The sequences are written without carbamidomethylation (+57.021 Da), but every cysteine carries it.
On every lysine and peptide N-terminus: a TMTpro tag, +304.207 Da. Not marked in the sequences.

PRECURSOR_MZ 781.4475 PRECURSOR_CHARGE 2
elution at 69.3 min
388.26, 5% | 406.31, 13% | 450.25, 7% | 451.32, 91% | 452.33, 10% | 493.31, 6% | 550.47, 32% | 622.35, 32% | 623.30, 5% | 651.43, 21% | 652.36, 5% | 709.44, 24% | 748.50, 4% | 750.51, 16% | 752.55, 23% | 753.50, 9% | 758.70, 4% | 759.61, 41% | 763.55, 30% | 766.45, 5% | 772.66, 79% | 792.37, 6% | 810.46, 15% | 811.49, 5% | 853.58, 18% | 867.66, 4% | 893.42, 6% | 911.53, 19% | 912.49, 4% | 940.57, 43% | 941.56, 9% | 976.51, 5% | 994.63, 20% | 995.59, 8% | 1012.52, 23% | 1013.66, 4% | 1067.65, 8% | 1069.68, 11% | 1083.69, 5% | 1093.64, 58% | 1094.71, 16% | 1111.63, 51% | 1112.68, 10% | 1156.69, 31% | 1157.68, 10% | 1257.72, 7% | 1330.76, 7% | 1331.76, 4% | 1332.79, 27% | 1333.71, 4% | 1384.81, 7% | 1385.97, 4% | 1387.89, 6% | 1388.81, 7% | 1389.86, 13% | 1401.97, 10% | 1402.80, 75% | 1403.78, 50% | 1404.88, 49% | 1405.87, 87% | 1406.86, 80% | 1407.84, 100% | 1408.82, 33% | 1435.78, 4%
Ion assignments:
mz,ion
406.31,b1
451.32,y1
452.33,y1 iso1
493.31,b2
550.47,y2
622.35,b3
623.30,b3 iso1
651.43,y3
652.36,y3 iso1
709.44,b4
752.55,y4
753.50,y4 iso1
772.66,prec-H2O²⁺
792.37,b5-H2O
810.46,b5
811.49,b5 iso1
853.58,y5
893.42,b6-H2O
911.53,b6
912.49,b6 iso1
940.57,y6
941.56,y6 iso1
994.63,b7-H2O
995.59,b7-H2O iso1
1012.52,b7
1013.66,b7 iso1
1069.68,y7
1083.69,a8
1093.64,b8-H2O
1094.71,b8-H2O iso1
1111.63,b8
1112.68,b8 iso1
1156.69,y8
1157.68,y8 iso1
What it could be: {"TSESTTTVK": "near certain"}
Modified residues: only the fixed ones; Monoisotopic mass: 1560.8856 Da; Precursor mass error: -3.3 ppm; Matched intensity: 51%; Species: Homo sapiens; Measured neutral mass: 1560.880 Da; Stretches of unproven order: none

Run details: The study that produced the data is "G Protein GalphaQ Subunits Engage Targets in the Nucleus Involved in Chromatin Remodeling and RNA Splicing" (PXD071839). The biological source of the sample is Homo sapiens. The protease here was trypsin. The instrument was Orbitrap Fusion, and the fragmentation method was CID. Fragments were measured at unit resolution, so match them within 0.5 m/z.